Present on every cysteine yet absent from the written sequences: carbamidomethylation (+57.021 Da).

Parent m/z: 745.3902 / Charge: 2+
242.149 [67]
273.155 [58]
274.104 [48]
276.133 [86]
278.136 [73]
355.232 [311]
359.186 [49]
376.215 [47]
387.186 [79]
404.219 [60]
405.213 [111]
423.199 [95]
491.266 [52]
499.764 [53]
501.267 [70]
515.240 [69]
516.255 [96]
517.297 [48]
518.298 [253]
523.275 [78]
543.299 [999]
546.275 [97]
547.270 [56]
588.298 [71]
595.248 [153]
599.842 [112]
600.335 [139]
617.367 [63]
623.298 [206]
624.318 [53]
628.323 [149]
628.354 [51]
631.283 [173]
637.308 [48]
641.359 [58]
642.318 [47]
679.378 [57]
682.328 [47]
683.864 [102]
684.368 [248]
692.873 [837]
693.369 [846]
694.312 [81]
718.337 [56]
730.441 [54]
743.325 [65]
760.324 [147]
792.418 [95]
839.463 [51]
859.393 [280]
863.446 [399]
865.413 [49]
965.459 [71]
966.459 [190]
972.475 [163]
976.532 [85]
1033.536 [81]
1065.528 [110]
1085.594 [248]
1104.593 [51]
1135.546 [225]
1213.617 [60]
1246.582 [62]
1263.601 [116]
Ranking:
1) LIQYIVEDGGHVF [almost certain, 99%]
Calculated monoisotopic mass: 1488.7613 Da | Share of listed intensity explained: 25% | Bond coverage: 7 of 12 | From protein: Acetyl-CoA carboxylase 1 (ACACA, Q13085) | Residues: 762-774 | Organism: Homo sapiens | Precursor neutral mass: 1488.766 Da | Order taken from the database: G9-F13
Ions assigned:
mz,ion
516.255,y5
631.283,y6
760.324,y7
859.393,y8
972.475,y9
1135.546,y10
1263.601,y11
355.232,b3
518.298,b4
730.441,b6
1246.582,y11-NH3
623.298,y11-H2O^2+
501.267,b4-NH3
405.213,int IQY

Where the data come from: Source species: Homo sapiens. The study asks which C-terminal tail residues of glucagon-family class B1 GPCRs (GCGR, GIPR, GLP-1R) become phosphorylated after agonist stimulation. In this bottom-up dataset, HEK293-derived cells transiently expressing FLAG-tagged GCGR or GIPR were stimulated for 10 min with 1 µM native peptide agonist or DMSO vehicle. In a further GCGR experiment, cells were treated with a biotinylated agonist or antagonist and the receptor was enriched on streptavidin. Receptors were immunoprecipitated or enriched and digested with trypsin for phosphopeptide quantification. Recorded for this sample: strain: FreeStyle 293-F; material: cells; treatment: biotinylated GCGR antagonist; dose: 1 µM; time: 10 min. Cleaved with trypsin.